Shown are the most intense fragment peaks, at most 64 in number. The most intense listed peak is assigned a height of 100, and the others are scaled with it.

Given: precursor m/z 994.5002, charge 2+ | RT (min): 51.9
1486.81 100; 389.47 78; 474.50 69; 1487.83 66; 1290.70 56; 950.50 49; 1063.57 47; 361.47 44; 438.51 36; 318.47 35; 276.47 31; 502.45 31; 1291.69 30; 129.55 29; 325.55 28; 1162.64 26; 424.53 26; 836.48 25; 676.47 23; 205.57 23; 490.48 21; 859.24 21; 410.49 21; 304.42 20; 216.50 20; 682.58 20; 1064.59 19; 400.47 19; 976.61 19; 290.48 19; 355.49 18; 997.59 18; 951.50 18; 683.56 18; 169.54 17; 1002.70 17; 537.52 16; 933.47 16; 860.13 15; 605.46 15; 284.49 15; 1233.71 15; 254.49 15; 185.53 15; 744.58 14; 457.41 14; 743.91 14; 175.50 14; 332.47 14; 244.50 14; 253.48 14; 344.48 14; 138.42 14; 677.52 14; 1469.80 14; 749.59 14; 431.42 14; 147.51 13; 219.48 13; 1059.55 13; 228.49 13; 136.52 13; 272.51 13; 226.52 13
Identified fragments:
| m/z | ion |
|---|---|
| 490.48 | y5+ |
| 605.46 | y6+ +D |
| 676.47 | y7+ +A |
| 836.48 | y8+ +C(cam) |
| 950.50 | y9+ +N |
| 1063.57 | y10+ +I |
| 1162.64 | y11+ +V |
| 1233.71 | y12+ +A |
| 1290.70 | y13+ +G |
| 1486.81 | y15+ +PV |
| 743.91 | y15++ |
| 389.47 | b4+ |
| 502.45 | b5+ +L |
| 933.47 | y9-NH3+ |
| 1469.80 | y15-NH3+ |
| 304.42 | a3+ |
| 677.52 | y7+ M+1 |
| 951.50 | y9+ M+1 |
| 1064.59 | y10+ M+1 |
| 1291.69 | y13+ M+1 |
| 1487.83 | y15+ M+1 |
Match: IAM(ox)GLPVGAVINC(cam)ADNTGAK, probability 99%
Theoretical neutral mass: 1986.9867 Da; Bonds covered: 11 of 19; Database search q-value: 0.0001; Source protein: Large ribosomal subunit protein uL14 (A0A913XM80); Protein's organism: Exaiptasia diaphana; Neutral mass: 1986.986 Da

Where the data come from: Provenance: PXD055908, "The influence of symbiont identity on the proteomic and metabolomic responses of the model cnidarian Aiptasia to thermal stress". The sample derives from Exaiptasia diaphana. Conditions of this sample: material: host tissue fraction (symbionts removed). The protease here was trypsin. The measurements used Orbitrap Fusion Lumos as the mass spectrometer and HCD for fragmentation. MS2 resolution: low (0.5 m/z tolerance).